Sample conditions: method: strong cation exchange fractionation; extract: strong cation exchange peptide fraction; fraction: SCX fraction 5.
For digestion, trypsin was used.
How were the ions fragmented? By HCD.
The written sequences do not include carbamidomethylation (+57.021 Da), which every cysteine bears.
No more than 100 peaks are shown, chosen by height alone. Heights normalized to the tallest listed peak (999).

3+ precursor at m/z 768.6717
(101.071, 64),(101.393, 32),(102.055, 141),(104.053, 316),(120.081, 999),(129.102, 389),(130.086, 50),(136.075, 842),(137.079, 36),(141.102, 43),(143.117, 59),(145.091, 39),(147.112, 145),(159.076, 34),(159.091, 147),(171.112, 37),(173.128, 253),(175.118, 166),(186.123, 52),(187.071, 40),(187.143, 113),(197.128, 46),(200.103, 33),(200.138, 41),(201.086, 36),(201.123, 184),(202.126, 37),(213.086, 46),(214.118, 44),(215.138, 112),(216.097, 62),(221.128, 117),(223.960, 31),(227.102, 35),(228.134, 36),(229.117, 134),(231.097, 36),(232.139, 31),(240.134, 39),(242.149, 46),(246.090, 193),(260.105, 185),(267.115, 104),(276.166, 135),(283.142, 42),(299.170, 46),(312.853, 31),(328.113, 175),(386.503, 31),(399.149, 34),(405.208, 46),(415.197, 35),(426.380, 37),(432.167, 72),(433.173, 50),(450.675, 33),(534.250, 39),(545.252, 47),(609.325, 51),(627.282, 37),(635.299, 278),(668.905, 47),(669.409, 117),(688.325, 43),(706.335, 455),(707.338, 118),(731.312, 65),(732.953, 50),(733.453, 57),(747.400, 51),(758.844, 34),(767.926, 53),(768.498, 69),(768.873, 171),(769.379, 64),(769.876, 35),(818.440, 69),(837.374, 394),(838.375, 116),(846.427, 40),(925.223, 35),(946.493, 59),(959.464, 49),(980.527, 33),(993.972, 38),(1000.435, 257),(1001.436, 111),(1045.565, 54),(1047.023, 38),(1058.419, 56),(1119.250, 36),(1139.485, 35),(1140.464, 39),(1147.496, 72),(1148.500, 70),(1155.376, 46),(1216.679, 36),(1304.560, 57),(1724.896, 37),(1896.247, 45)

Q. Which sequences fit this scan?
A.
  MNWIDAPDDVFYMATEETR [99%]

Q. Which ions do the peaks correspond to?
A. immonium E 102.055 | immonium M 104.053 | immonium F 120.081 | immonium Y 136.075 | immonium Y 13C 137.079 | int(DA-CO) 159.076 | immonium W 159.091 | y1 175.118 | int(DA) 187.071 | int(ID-CO) 201.123 | int(ID-CO) 13C 202.126 | int(PD) 213.086 | int(ID) 229.117 | int(TE) 231.097 | b2 246.090 | y2 276.166 | int(PDD) 328.113 | int(DAPD) 399.149 | y3 405.208 | int(WID) 415.197 | b3 432.167 | int(MATE) 433.173 | y4 534.250 | b4 545.252 | y5 635.299 | y6-H2O 688.325 | y6 706.335 | y6 13C 707.338 | b6 731.312 | y7 837.374 | y7 13C 838.375 | y8 1000.435 | y8 13C 1001.436 | b9 1058.419 | b10-H2O 1139.485 | b10-NH3 1140.464 | y9 1147.496 | y9 13C 1148.500 | b11 1304.560

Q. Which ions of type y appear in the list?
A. y1, y2, y3, y4, y5, y6, y7, y8 and y9.